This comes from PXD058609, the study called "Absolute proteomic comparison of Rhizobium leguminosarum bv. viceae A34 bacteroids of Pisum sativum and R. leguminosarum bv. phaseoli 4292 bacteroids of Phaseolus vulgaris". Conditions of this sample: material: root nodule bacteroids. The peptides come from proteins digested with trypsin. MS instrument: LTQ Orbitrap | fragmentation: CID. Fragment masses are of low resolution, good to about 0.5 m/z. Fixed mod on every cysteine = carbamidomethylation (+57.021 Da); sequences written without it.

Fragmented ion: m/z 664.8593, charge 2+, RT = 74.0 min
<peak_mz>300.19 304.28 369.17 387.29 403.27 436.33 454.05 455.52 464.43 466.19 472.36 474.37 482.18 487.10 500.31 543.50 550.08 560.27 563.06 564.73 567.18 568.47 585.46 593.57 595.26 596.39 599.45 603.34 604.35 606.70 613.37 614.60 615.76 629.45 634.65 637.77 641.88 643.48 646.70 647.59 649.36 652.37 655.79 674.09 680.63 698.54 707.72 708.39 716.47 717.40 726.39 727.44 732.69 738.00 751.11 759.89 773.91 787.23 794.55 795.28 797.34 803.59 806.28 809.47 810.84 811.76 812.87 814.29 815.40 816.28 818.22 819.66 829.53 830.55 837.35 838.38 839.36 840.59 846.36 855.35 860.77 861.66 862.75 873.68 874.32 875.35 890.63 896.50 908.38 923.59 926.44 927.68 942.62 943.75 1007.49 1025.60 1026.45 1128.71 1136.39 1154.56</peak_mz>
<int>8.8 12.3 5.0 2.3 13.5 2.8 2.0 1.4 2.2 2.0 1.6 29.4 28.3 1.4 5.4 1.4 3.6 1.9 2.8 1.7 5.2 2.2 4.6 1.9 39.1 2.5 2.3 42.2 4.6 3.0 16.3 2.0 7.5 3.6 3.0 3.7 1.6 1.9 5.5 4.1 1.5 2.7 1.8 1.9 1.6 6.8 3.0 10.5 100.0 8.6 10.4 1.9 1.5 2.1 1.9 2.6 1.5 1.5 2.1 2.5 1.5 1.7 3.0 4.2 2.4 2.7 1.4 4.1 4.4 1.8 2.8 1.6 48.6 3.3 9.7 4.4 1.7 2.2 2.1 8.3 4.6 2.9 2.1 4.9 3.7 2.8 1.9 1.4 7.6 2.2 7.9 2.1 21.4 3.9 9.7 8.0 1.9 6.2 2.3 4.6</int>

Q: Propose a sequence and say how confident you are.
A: EAGELILEAVER, probability 0.99

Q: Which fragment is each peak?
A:
304.28	y2
403.27	y3
474.37	y4
603.34	y5
716.47	y6
829.53	y7
942.62	y8
1128.71	y10
387.29	b4
500.31	b5
613.37	b6
726.39	b7
855.35	b8
926.44	b9
1025.60	b10
1154.56	b11
369.17	b4-H2O
482.18	b5-H2O
595.26	b6-H2O
708.39	b7-H2O
837.35	b8-H2O
1007.49	b10-H2O
596.39	b6-H2O+i
604.35	y5+i
717.40	y6+i
727.44	b7+i
830.55	y7+i
838.38	b8-H2O+i
943.75	y8+i
1026.45	b10+i

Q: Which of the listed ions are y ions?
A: y2, y3, y4, y5, y6, y7, y8 and y10.

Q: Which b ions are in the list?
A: b4, b5, b6, b7, b8, b9, b10 and b11.

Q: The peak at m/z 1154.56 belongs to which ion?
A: The peak at m/z 1154.56 is b11: the first 11 residues (EAGELILEAVE), charge 1+.

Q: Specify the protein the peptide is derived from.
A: Inorganic pyrophosphatase (ppa, A0A2L1D4G6, Rhizobium leguminosarum), residues 161 to 172.